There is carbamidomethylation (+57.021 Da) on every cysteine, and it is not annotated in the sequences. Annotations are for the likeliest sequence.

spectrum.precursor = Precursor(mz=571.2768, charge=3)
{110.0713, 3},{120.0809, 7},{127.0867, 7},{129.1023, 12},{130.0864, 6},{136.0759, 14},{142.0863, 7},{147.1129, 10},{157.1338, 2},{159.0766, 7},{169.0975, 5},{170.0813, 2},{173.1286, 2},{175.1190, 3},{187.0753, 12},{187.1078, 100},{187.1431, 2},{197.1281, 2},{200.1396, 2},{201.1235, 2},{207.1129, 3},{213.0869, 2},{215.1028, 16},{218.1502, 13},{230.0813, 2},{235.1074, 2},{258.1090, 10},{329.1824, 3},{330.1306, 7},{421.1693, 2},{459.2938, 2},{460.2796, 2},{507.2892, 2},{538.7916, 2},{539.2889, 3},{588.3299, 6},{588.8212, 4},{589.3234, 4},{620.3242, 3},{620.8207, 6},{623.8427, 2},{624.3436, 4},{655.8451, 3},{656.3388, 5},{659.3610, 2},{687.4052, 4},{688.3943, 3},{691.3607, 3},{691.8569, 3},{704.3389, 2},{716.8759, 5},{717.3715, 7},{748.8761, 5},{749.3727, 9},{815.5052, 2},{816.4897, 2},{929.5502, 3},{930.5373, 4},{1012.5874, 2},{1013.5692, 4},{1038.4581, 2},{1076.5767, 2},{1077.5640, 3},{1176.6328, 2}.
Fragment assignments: 147.11 (y1), 218.15 (y2), 460.28 (y4), 589.32 (y5), 688.39 (y6), 816.49 (y7), 930.54 (y8), 1077.56 (y9), 539.29 (y9++), 620.82 (y10++), 656.34 (y11++), 691.86 (y12++), 749.37 (y13++), 215.10 (b2), 330.13 (b3), 129.10 (y1-H2O), 130.09 (y1-NH3), 200.14 (y2-H2O), 201.12 (y2-NH3), 329.18 (y3-H2O), 1013.57 (y9-CH4SO), 507.29 (y9-CH4SO++), 1176.63 (y10-CH4SO), 588.82 (y10-CH4SO++), 624.34 (y11-CH4SO++), 717.37 (y13-CH4SO++), 187.11 (a2), 207.11 (internal-AY-CO), 235.11 (internal-AY), 258.11 (internal-DAA), 136.08 (immonium Y)
Possible sequences: {"DVDAAYM(+15.99)NKVELEAK": 0.99}
Modifications: oxidation on M7 | Chemical formula: C73H118N18O27S | Calculated monoisotopic mass: 1710.8135 Da | Precursor mass error: -2.8 ppm | Bonds covered: 12 of 14 | Residues whose order the peaks leave open: D1-V2, L12-E13

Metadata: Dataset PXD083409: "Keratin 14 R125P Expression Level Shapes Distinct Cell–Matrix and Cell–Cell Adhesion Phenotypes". Taxon: Homo sapiens. Sample conditions: material: integrin adhesion complexes from keratinocytes; time: 72 h culture; extract: DTBP-crosslinked integrin adhesion complex isolation, in-gel trypsin digestion. Protease used: trypsin. Instrument | Q Exactive HF.